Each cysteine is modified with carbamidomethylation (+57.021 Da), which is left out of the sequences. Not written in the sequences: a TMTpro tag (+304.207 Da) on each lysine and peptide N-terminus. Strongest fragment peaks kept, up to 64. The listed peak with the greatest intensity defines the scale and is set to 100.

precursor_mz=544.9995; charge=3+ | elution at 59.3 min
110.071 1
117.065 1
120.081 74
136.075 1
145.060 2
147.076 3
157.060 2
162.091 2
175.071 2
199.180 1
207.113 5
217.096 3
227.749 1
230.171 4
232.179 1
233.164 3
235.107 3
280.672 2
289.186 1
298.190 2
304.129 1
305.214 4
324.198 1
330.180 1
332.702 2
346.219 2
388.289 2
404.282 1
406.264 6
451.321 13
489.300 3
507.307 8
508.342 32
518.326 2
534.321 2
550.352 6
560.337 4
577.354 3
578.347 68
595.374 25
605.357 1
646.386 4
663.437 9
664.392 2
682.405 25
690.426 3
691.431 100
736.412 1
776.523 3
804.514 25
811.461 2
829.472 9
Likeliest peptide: TTALIFSSGK, 99%
Modifications: only the fixed ones
Molecular formula: C62[13C]14H127N13[15N]4O21
Theoretical neutral mass: 1631.9744 Da
Mass error: +1.4 ppm
Share of listed intensity explained: 92%
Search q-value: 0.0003
Ion assignments: internal SG-CO = 117.065; F immonium = 120.081; internal SG = 145.060; internal SS-CO = 147.076; internal SS-H2O = 157.060; internal SS = 175.071; internal FS-CO = 207.113; internal FS-H2O = 217.096; internal FS = 235.107; y3-H2O^2 = 289.186; y3^2 = 298.190; cleaved tag = 305.214; y4-H2O^2 = 332.702; b1 = 406.264; y1 = 451.321; b2-H2O = 489.300; b2 = 507.307; y2 = 508.342; a3 = 550.352; b3-H2O = 560.337; b3 = 578.347; y3 = 595.374; y9-H2O^2 = 605.357; a4 = 663.437; y4-H2O = 664.392; y4 = 682.405; b4 = 691.431; a5 = 776.523; b5 = 804.514; y5-H2O = 811.461; y5 = 829.472

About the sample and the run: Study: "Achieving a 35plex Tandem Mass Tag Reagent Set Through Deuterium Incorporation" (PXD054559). In terms of species, the sample is from Homo sapiens. Sample conditions: material: cells. The proteins had been digested by trypsin. Fragment ions were generated by HCD.